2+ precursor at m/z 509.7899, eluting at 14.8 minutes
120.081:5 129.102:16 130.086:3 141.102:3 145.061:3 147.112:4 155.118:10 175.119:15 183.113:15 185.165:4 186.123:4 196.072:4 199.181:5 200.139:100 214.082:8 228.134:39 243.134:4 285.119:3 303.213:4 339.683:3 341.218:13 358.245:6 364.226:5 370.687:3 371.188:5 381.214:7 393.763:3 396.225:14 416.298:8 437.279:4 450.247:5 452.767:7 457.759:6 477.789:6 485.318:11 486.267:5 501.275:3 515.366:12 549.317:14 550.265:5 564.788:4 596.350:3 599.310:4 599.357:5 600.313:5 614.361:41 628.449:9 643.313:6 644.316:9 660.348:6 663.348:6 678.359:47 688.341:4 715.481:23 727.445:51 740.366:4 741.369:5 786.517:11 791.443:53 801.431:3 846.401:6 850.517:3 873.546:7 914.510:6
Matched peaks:
  200.139 a2
  791.443 y6
  727.445 y6-CH4SO
  678.359 y5
  614.361 y5-CH4SO
  228.134 b2
  129.102 y1-H2O
  396.225 y6^2+
  549.317 y4
  341.218 b3
  485.318 y4-CH4SO
  452.767 y7^2+
  660.348 y5-H2O
  477.789 parent-CH4SO^2+
  450.247 y3
  364.226 y6-CH4SO^2+
  303.213 y2
  243.134 internal IE
  147.112 y1
  501.275 parent-NH3^2+
  339.683 y5^2+
  130.086 y1-NH3
Top candidate: NLIEVM(+15.99)RK
ID confidence: 99%
Modifications: oxidation on M6; Calculated monoisotopic mass: 1017.5641 Da; Precursor mass error: +1.1 ppm; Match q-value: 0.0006; Protein: Sorting and assembly machinery component 50 homolog (SAMM50, Q9Y512); Residues: 75-82; Protein's organism: Homo sapiens; Precursor neutral mass: 1017.565 Da; Order not fixed by the main ion series: none

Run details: Source organism: Homo sapiens. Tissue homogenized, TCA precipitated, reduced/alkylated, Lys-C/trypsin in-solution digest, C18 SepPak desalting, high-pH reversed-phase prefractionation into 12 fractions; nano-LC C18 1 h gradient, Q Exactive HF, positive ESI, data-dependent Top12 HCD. The sample: material: right atrium biopsy; clinical group: mitral valve regurgitation; fraction: 7. The digest was prepared with trypsin. MS/MS fragmentation: HCD.